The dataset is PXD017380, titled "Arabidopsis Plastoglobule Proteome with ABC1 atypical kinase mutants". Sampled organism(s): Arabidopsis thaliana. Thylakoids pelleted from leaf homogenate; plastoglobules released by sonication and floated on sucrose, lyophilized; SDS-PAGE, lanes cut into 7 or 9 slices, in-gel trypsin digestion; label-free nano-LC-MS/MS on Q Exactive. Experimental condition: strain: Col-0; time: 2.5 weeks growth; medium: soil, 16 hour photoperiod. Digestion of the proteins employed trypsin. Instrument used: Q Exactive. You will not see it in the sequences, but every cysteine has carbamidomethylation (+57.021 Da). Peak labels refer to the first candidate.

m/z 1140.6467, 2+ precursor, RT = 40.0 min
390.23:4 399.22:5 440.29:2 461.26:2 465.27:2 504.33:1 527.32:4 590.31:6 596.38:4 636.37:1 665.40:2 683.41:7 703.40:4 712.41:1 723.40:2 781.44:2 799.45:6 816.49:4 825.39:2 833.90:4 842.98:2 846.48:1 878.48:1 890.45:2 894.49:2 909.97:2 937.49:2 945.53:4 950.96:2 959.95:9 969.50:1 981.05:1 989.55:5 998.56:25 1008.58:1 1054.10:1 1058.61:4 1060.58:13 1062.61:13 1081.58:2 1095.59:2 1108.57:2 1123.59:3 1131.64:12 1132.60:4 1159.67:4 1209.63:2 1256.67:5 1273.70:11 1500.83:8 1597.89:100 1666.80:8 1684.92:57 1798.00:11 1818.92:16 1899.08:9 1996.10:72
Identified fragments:
390.23	y4
590.31	y6
703.40	y7
816.49	y8
945.53	y9
1058.61	y10
1159.67	y11
1273.70	y12
1500.83	y14
1597.89	y15
799.45	y15^2
1684.92	y16
1798.00	y17
1899.08	y18
1996.10	y19
998.56	y19^2
1062.61	y20^2
596.38	b6
683.41	b7
894.49	b9
989.55	b19^2
1256.67	y12-NH3
1054.10	y20-NH3^2
665.40	b7-H2O
981.05	b19-NH3^2
1131.64	prec-H2O^2
399.22	int. PTLS
440.29	int. KPTL
Match: GVKPTLSPNLNTLELIEASGVK
Confidence: 0.99
Could also be: none
PTMs: none
Chemical formula: C101H174N26O33
Calculated mass: 2279.2737 Da
Precursor error: +2.3 ppm
Share of listed intensity explained: 80%
Bonds covered: 17 of 21
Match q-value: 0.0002